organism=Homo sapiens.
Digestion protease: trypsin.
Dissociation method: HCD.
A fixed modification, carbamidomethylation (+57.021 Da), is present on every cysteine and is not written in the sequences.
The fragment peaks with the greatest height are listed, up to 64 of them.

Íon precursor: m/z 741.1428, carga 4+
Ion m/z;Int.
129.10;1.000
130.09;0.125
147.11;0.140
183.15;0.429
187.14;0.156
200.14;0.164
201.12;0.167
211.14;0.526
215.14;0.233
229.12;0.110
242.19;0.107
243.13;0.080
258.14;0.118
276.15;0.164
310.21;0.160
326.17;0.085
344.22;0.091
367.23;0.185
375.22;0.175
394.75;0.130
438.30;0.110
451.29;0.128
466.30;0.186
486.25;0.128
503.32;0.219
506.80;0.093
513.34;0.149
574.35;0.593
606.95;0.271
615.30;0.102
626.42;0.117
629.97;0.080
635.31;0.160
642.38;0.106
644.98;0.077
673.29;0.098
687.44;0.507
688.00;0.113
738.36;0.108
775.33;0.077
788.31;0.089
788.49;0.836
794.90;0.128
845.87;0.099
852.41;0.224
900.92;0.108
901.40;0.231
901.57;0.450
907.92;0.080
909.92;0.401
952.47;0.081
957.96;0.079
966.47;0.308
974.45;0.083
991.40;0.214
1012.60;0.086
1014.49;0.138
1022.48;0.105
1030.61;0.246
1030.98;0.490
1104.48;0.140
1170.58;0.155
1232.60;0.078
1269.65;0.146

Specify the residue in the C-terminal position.
Lysine, K.

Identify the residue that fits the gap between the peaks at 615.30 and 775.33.
Observed difference: 160.03. Matching residue: cysteine (C) with carbamidomethylation. Residue mass: 160.03.

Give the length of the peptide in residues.
A total of 25 residues.

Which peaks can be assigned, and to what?
y1 +K	147.11
y2 +E	276.15
y3 +V	375.22
y4 +K	503.32
y5 +A	574.35
y6 +L	687.44
y6^2+	344.22
y7 +T	788.49
y7^2+	394.75
y8 +L	901.57
y8^2+	451.29
y9 +E	1030.61
b2 +KL	242.19
b4 +ED	486.25
b5 +E	615.30
b6 +C	775.33
b8 +SE	991.40
b9 +L	1104.48
b12^2+ +KKD	738.36
b13^2+ +I	794.90
b14^2+ +D	852.41
b15^2+ +D	909.92
b15^3+	606.95
b16^2+ +L	966.47
b17^2+ +E	1030.98
y1-18	129.10
y1-17	130.09
y2-18	258.14
y9-18	1012.60
y9-18^2+	506.80
b15-18^2+	900.92
b15-17^2+	901.40
int LT-28	187.14
int AK	200.14
int DI-28	201.12
int LT	215.14
int DI	229.12
int LE	243.13

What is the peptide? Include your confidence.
{"KLEDECSELKKDIDDLELTLAKVEK": "99%"}

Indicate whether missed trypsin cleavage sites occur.
The chain stayed uncut after K1, K10, K11 and K22, which makes 4.

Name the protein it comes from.
Myosin-2 (MYH2, Q9UKX2), residues 948 to 972; it is shared, with other genes numbering 5.